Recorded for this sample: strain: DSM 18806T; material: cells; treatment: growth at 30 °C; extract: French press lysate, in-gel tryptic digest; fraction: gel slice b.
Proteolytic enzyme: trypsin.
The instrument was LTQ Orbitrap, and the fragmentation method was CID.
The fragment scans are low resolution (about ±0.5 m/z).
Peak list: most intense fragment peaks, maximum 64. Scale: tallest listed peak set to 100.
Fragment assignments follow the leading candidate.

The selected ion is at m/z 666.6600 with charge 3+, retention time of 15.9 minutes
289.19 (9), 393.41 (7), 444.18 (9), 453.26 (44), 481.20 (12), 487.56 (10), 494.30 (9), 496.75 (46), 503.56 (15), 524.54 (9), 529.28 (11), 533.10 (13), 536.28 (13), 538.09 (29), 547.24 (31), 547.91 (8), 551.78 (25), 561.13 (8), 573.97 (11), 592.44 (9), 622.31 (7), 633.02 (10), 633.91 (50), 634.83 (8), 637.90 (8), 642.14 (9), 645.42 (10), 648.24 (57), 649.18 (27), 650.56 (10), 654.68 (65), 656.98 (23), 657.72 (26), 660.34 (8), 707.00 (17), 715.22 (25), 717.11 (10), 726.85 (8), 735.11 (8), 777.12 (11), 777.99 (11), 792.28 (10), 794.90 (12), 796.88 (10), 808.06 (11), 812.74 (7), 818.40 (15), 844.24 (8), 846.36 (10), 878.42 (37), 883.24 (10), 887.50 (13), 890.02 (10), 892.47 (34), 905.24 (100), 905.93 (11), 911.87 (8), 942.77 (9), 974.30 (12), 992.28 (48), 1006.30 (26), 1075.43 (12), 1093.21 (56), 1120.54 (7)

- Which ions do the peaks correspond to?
  289.19 [y2] | 707.00 [y6] | 808.06 [y7] | 905.24 [y8] | 453.26 [y8++] | 992.28 [y9] | 496.75 [y9++] | 1120.54 [y10] | 561.13 [y10++] | 642.14 [y11++] | 735.11 [y13++] | 892.47 [y16++] | 942.77 [y17++] | 529.28 [b5] | 715.22 [b7] | 878.42 [b8] | 1006.30 [b9] | 503.56 [b9++] | 1093.21 [b10] | 547.24 [b10++] | 777.12 [b14++] | 1075.43 [b10-H2O] | 796.88 [b15-H2O++] | 846.36 [b16-H2O++]

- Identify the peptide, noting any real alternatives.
  ITGKESVYQSPTDM[Oxidation]GVNR, probability 0.99

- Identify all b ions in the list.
  b5, b7, b8, b9, b10 and b14.

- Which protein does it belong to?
  Uncharacterized protein (UPF0371 family) (C8U37_1271, A0A2T5I9Z1), residues 268 to 285.

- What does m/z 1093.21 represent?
  m/z 1093.21 is b10: the first 10 residues (ITGKESVYQS), charge 1+.

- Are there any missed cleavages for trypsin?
  1 in total, after K4.